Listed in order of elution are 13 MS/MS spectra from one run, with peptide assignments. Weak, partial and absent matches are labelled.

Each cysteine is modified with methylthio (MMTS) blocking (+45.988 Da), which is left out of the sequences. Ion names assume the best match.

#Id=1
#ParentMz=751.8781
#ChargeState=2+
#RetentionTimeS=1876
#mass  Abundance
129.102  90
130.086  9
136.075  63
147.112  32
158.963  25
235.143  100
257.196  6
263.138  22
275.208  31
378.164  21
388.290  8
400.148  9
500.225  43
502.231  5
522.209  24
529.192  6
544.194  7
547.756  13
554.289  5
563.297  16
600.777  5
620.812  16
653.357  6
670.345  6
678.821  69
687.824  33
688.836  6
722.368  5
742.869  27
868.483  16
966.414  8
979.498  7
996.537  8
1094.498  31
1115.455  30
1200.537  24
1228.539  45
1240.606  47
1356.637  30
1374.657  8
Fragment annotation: 129.102 -> y1-18, 130.086 -> y1-17, 136.075 -> immonium Y, 147.112 -> y1, 235.143 -> a2, 257.196 -> y2-18, 263.138 -> b2, 275.208 -> y2, 378.164 -> b3, 388.290 -> y3, 554.289 -> y9-18^2, 563.297 -> y9^2, 620.812 -> y10^2, 653.357 -> y5, 670.345 -> y11^2, 678.821 -> b11^2, 742.869 -> precursor-18^2, 868.483 -> y7, 996.537 -> y8, 1115.455 -> b9, 1228.539 -> b10, 1240.606 -> y10, 1356.637 -> b11
Assignment: YVDEQSKNELKK + a sodium ion in place of a proton (+21.982 Da) (site open) [probable]
Protein: Small ribosomal subunit protein uS9A (RPS16A, P0CX51); Protein positions: 96-107

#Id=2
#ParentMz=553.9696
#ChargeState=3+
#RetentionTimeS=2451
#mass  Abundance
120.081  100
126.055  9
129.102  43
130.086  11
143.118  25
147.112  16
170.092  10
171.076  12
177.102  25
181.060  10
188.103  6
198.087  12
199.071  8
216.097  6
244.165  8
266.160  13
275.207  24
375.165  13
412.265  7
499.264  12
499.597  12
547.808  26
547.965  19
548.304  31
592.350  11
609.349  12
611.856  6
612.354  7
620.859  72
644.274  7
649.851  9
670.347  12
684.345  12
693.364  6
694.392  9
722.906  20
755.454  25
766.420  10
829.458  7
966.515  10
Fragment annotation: 120.081 -> immonium F, 129.102 -> y1-18, 130.086 -> y1-17, 147.112 -> y1, 188.103 -> a2, 198.087 -> b2-18, 199.071 -> b2-17, 216.097 -> b2, 244.165 -> internal TK(+14.02), 266.160 -> internal HK, 275.207 -> y2, 412.265 -> y3, 547.965 -> precursor-18^3, 548.304 -> precursor-18^3 M+1, 592.350 -> y10^2, 609.349 -> internal PVFHK, 611.856 -> y11-18^2, 612.354 -> y11-18^2 M+1, 620.859 -> y11^2, 644.274 -> b7-18, 684.345 -> b13-18^2, 694.392 -> y12^2, 722.906 -> y13^2, 755.454 -> y6, 766.420 -> y14^2
Assignment: QSGFGGQTK(+14.02)PVFHKK [probable]
Calculated monoisotopic mass: 1658.8893 Da; Precursor error: -1.4 ppm; Protein: Large ribosomal subunit protein eL42A (RPL42A, P0CX27); Protein positions: 47-61

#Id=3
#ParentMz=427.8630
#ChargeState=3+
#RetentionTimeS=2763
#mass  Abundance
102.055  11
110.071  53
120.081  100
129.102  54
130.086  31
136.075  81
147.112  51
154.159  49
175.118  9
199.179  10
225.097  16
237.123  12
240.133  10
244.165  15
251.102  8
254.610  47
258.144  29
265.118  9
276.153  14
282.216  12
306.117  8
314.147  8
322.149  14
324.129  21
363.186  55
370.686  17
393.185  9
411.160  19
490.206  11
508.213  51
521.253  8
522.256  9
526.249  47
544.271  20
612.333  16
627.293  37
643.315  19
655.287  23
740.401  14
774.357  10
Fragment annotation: 102.055 -> immonium E, 110.071 -> immonium H, 120.081 -> immonium F, 129.102 -> y1-18, 130.086 -> y1-17, 136.075 -> immonium Y, 147.112 -> y1, 225.097 -> internal SH, 237.123 -> internal TY-28, 251.102 -> internal YS, 254.610 -> b5^2, 258.144 -> y2-18, 265.118 -> internal TY, 276.153 -> y2, 314.147 -> y5^2, 322.149 -> b3, 324.129 -> internal HAD, 363.186 -> y3, 393.185 -> b4, 411.160 -> internal SHAD, 490.206 -> b5-18, 508.213 -> b5, 526.249 -> y4, 627.293 -> y5, 655.287 -> b6, 774.357 -> y6
Assignment: PSHADFTYSEK [secure]
Calculated monoisotopic mass: 1280.5673 Da; Precursor error: -0.1 ppm; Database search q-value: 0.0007; Protein: Chorismate synthase ARO2 (ARO2, P28777); Protein positions: 102-112

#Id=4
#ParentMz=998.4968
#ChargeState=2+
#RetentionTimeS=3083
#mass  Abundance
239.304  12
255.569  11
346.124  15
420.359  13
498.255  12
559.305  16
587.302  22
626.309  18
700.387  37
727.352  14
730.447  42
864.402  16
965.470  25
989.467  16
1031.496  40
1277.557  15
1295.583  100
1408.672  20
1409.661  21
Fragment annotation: 346.124 -> internal SEE, 498.255 -> y4, 559.305 -> a5, 587.302 -> b5, 626.309 -> y6, 700.387 -> b6, 727.352 -> y7, 965.470 -> y9, 989.467 -> precursor-17^2, 1277.557 -> y12-18, 1295.583 -> y12, 1408.672 -> y13, 1409.661 -> b13-17
Assignment: KSEELISQDTHTGASTYK via the M+1 peak [probable]
Calculated monoisotopic mass: 1993.9593 Da; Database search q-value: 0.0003; Protein: 60S ribosomal export protein NMD3 (NMD3, P38861); Protein positions: 224-241

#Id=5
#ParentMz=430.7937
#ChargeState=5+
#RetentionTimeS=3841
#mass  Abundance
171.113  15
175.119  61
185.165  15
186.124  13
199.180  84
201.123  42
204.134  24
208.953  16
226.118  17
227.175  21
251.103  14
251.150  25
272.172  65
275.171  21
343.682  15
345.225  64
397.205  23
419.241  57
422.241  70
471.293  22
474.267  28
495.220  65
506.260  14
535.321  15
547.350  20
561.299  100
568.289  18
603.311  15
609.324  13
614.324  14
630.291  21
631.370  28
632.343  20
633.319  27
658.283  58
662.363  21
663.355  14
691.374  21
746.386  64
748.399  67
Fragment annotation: 175.119 -> y1, 272.172 -> y2, 397.205 -> y6^2, 419.241 -> y3, 662.363 -> y5
Assignment: NEDQRPHDYSDMDKFPR [favoured]; else NEDQRPHDYSNMDKFPR via the M+1 peak [outside chance]

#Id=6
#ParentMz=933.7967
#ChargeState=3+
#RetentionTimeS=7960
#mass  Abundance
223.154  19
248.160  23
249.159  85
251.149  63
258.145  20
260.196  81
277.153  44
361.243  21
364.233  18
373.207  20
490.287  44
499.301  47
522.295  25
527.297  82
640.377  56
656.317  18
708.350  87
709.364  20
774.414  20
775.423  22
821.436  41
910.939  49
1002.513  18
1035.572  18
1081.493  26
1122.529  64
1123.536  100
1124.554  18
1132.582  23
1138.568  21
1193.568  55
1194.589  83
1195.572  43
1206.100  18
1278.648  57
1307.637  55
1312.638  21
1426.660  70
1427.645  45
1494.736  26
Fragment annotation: 248.160 -> y2, 249.159 -> a2, 277.153 -> b2, 361.243 -> y3, 364.233 -> internal LHL, 490.287 -> y4, 499.301 -> a4, 527.297 -> b4, 640.377 -> b5, 656.317 -> y11^2, 774.414 -> y6, 1002.513 -> y8, 1132.582 -> b9, 1426.660 -> y12
Assignment: LYLHLYNTNLQN(+0.98)GHDLDFHELTK [probable]
Calculated monoisotopic mass: 2798.3664 Da; Precursor error: +0.7 ppm; Protein: Glutamine--fructose-6-phosphate aminotransferase [isomerizing] (GFA1, P14742); Protein positions: 147-169

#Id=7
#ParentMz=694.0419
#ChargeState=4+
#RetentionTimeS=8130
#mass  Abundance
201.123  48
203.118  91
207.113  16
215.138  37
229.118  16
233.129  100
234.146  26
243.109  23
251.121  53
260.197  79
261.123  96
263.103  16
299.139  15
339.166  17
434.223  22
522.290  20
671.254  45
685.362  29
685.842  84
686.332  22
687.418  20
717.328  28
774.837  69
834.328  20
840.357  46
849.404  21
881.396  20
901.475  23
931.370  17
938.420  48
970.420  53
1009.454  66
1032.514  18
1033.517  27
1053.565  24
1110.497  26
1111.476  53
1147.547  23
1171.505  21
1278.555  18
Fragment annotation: 234.146 -> y2, 251.121 -> a2, 671.254 -> b6, 717.328 -> y13^2, 774.837 -> y14^2, 834.328 -> b7, 840.357 -> y15^2, 881.396 -> y7, 931.370 -> b8, 938.420 -> y8, 970.420 -> y17^2, 1009.454 -> y9
Assignment: FMSSM(+15.99)AYPYMN(+0.98)GVMHAGHCFTLSK [uncertain]; else FM(+15.99)SSMAYPYMN(+0.98)GVMHAGHCFTLSK [outside chance]
Protein: Leucine--tRNA ligase, cytoplasmic (CDC60, P26637); Protein positions: 59-82

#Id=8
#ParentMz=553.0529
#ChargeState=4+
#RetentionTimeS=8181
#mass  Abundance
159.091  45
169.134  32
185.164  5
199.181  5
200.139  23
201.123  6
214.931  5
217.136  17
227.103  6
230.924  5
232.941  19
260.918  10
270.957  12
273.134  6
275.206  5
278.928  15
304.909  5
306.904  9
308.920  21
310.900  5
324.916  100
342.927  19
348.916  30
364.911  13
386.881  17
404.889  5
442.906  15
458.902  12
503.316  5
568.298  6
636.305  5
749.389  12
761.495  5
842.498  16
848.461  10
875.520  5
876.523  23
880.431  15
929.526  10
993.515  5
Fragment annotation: 159.091 -> immonium W, 217.136 -> a2, 275.206 -> y2, 503.316 -> y4, 568.298 -> internal PEIID, 842.498 -> y7, 880.431 -> b9, 929.526 -> y8, 993.515 -> b10
Assignment: LMALAHGADLVWSPEIIDKK via the M+2 peak [probable]
Calculated monoisotopic mass: 2206.1820 Da; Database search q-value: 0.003; Protein: tRNA-dihydrouridine(20) synthase [NAD(P)+] (SMM1, P53720); Protein positions: 23-42

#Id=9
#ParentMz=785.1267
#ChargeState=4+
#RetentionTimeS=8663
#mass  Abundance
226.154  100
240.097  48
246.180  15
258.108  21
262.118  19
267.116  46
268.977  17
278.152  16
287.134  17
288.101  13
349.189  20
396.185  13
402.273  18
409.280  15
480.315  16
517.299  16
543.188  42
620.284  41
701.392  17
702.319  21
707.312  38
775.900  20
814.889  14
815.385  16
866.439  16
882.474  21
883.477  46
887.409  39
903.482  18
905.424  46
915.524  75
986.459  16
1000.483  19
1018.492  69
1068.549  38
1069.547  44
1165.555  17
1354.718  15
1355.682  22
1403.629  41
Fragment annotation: 278.152 -> y2, 349.189 -> y3, 620.284 -> b5, 702.319 -> y12^2, 707.312 -> b6, 814.889 -> y14^2, 815.385 -> y14^2 M+1, 887.409 -> b8-18, 905.424 -> b8, 986.459 -> y18^2, 1000.483 -> b9-18, 1018.492 -> b9, 1165.555 -> b10, 1403.629 -> y12
Assignment: YFTHASPTLFNAGTPKPQM(+15.99)SSCFLVAMK via the M+1 peak [probable]
Calculated monoisotopic mass: 3135.4690 Da; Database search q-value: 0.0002; Protein: Ribonucleoside-diphosphate reductase large chain 1 (RNR1, P21524); Protein positions: 197-224

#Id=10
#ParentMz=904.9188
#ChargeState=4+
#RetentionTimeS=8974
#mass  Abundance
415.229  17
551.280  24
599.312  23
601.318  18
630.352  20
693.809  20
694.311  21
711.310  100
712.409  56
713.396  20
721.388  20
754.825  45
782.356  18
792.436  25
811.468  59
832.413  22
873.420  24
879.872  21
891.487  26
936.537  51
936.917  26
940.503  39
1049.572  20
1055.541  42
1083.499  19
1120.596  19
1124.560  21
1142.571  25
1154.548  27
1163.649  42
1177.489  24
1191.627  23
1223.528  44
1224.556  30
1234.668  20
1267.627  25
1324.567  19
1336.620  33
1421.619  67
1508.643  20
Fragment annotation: 415.229 -> y4, 599.312 -> b5, 630.352 -> y6, 711.310 -> y13^2, 712.409 -> b6, 754.825 -> y14^2, 811.468 -> b7, 832.413 -> y8, 873.420 -> b15^2, 879.872 -> y16^2, 940.503 -> b8, 1055.541 -> b9, 1124.560 -> b10-18, 1142.571 -> b10, 1177.489 -> y11, 1324.567 -> y12, 1421.619 -> y13, 1508.643 -> y14
Assignment: ALREEIVEN(+0.98)SFNDNLLSYSPFDDDSDSKGNPK [probable]
Calculated monoisotopic mass: 3615.6489 Da; Precursor error: -0.8 ppm; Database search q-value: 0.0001; Protein: Protein ECM21 (ECM21, P38167); Protein positions: 685-716

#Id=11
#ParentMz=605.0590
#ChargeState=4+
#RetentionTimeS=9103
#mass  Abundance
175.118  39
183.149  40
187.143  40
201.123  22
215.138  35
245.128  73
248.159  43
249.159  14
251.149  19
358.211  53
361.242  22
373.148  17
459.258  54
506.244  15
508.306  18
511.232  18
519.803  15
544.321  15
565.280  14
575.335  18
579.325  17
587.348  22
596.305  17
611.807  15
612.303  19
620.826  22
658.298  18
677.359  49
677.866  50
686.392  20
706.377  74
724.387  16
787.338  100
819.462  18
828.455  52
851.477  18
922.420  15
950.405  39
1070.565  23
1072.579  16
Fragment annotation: 251.149 -> b2, 511.232 -> b4, 544.321 -> y4, 612.303 -> y10-17^2, 620.826 -> y10^2, 658.298 -> b5, 677.359 -> y11^2, 677.866 -> y11^2 M+1, 787.338 -> b6, 950.405 -> b7
Assignment: HIEMFEYLLEANRPELFHK via the M+1 peak [probable]
Calculated monoisotopic mass: 2415.2045 Da; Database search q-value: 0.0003; Protein: DOCK-like protein 1 (DCK1, Q06409); Protein positions: 1403-1421

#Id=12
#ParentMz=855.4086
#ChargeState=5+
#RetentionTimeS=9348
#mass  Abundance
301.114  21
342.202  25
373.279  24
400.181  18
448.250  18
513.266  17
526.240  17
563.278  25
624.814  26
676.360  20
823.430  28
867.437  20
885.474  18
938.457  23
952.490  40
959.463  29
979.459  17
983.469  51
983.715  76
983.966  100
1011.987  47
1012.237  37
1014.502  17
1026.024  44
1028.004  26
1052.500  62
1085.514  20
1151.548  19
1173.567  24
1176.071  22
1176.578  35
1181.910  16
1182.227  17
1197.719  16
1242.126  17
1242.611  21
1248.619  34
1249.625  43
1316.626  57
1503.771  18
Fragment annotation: 342.202 -> b3, 373.279 -> y3, 867.437 -> b8, 959.463 -> y16^2, 1014.502 -> y25^3, 1028.004 -> y17^2, 1085.514 -> y18^2, 1242.126 -> y21^2, 1249.625 -> y11
Assignment: VELPYGAHGYSGFYTFSLLDHHYRPDMTTEEGLDLLK via the M+1 peak [probable]
Calculated monoisotopic mass: 4271.0310 Da; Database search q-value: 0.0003; Protein: Proteasome subunit beta type-4 (PRE1, P22141); Protein positions: 126-162

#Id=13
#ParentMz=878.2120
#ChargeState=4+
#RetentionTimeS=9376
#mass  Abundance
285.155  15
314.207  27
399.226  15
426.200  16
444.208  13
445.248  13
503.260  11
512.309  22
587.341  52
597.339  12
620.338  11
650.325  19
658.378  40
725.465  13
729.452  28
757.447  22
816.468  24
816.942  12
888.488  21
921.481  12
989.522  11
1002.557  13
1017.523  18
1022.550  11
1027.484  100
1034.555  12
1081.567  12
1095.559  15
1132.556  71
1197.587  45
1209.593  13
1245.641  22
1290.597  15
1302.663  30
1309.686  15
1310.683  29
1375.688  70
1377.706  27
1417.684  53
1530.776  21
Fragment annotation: 426.200 -> b4-18, 444.208 -> b4, 503.260 -> y5, 650.325 -> y6, 921.481 -> y9, 989.522 -> y28^3, 1022.550 -> y29^3, 1034.555 -> y10, 1081.567 -> b11-17, 1132.556 -> y11-17, 1375.688 -> y13
Assignment: LDNTVNVTGLAHITEIADKKPEDLSALFGVGDR via the M+1 peak [uncertain]

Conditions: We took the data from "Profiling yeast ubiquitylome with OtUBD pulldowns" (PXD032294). Source species: Saccharomyces cerevisiae. Experimental condition: material: whole cell lysate, affinity pulldown eluate; medium: YPD; time: mid-exponential phase. The digestion used trypsin. The peptides were measured on Q Exactive.